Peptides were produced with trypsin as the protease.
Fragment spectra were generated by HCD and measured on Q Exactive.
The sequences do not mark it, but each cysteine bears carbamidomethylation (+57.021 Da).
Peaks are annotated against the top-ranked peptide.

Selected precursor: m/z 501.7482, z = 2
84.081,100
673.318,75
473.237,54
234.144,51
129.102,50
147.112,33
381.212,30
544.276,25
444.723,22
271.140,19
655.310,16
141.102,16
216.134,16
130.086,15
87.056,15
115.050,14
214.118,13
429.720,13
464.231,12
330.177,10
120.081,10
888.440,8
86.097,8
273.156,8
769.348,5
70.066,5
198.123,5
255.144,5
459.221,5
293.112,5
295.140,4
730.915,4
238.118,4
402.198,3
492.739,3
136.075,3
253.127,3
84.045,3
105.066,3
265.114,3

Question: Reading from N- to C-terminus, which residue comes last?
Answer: K, that is, lysine.

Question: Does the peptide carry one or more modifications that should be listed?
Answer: Yes, it bears a diglycine remnant of ubiquitin on K2.

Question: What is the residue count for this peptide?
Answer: Peptide length = 7 residues.

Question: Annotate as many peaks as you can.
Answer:
| m/z | ion |
|---|---|
| 147.11 | y_1 +K |
| 234.14 | y_2 +S |
| 381.21 | y_3 +F |
| 544.28 | y_4 +Y |
| 673.32 | y_5 +E |
| 330.18 | b_2 +SK[+114.0429] |
| 459.22 | b_3 +E |
| 769.35 | b_5 +YF |
| 129.10 | y_1-H2O |
| 130.09 | y_1-NH3 |
| 216.13 | y_2-H2O |
| 655.31 | y_5-H2O |
| 492.74 | precursor-H2O++ |
| 293.11 | EY internal |
| 84.05 | immonium E-H2O |
| 84.08 | immonium K-NH3 |
| 120.08 | immonium F |
| 136.08 | immonium Y |

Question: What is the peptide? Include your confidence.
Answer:
1) SK[+114.0429]EYFSK | 0.99

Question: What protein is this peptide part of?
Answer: Peroxiredoxin-1 (Prdx1, P35700), residues 191 to 197; number of other genes with the same peptide: 1.